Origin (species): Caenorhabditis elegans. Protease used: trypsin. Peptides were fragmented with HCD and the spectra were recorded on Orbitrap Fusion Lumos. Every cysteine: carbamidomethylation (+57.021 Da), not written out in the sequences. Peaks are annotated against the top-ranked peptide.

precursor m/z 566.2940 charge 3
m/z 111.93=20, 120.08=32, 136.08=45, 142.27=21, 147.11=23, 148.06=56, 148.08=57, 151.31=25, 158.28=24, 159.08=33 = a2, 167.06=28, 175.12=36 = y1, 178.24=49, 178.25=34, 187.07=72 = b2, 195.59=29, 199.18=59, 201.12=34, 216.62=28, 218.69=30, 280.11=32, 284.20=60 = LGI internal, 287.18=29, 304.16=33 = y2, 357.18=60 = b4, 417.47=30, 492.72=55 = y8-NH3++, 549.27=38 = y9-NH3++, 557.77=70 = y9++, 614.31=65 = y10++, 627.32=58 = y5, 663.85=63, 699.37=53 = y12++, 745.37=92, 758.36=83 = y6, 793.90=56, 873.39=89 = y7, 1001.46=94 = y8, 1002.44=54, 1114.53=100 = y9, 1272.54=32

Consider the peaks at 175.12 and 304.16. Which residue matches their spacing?
Observed difference: 129.04. Matching residue: glutamate (E). Residue mass: 129.04.

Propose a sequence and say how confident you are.
DALGIILQDMSHVER - 99%